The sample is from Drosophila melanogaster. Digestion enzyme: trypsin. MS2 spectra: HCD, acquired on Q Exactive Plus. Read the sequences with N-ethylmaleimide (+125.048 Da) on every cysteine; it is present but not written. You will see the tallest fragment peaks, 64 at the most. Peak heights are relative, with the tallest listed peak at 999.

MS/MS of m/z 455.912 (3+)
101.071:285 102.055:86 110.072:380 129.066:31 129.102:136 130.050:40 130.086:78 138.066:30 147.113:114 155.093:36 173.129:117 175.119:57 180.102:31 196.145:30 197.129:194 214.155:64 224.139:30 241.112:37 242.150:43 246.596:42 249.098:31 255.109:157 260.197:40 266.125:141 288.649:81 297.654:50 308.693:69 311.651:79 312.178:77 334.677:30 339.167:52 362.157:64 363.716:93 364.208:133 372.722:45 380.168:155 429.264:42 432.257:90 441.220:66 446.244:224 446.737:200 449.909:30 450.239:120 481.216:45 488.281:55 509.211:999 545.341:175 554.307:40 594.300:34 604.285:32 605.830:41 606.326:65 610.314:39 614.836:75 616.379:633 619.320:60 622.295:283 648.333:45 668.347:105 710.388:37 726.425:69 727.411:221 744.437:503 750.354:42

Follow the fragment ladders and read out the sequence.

The precursor appears at m/z 455.912 with charge 3+; its neutral mass is 1364.714 Da.

y series, read from the C-terminus, beginning at water plus a proton (19.018):
y1 147.113: +128.095 = K
y3 432.257: +285.144 = a gap that could be E + R, or V + W
y4 545.341: +113.084 = L/I
y5 616.379: +71.038 = A
y6 744.437: +128.058 = Q
Final y -> MH+: 621.28 = a gap (residues unknown)

The b-ion series, read from the N-terminus, with a start of 1.007 (one proton):
b2 266.125: +265.118 = a gap that could be H + Q
b3 380.168: +114.043 = N
b4 509.211: +129.043 = E
b5 622.295: +113.084 = L/I
b6 750.354: +128.059 = Q

Putting the steps together: <265.118>NELQAL<285.144>K. This is not a full sequence. Each L may be isoleucine.

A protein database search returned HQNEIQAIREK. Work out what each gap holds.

The gap of 265.118 is HQ, calculated 265.117.
The gap of 285.144 is RE, calculated 285.144.
Total: 1364.716 Da calculated, 1364.714 Da from the precursor.

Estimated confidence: very high, 99%
Fragment assignments: 147.113 (y1); 432.257 (y3); 545.341 (y4); 616.379 (y5); 308.693 (y5++); 744.437 (y6); 372.722 (y6++); 429.264 (y7++); 614.836 (y10++); 266.125 (b2); 380.168 (b3); 509.211 (b4); 255.109 (b4++); 622.295 (b5); 311.651 (b5++); 750.354 (b6); 610.314 (b10++); 129.102 (y1-H2O); 130.086 (y1-NH3); 726.425 (y6-H2O); 727.411 (y6-NH3); 363.716 (y6-H2O++); 364.208 (y6-NH3++); 605.830 (y10-H2O++); 606.326 (y10-NH3++); 249.098 (b2-NH3); 362.157 (b3-H2O); 246.596 (b4-NH3++); 604.285 (b5-H2O); 481.216 (a4); 594.300 (a5); 449.909 (prec-H2O+++); 450.239 (prec-NH3+++); 214.155 (internal-IQ-CO); 242.150 (internal-IQ); 101.071 (Imm-Q); 102.055 (Imm-E); 110.072 (Imm-H)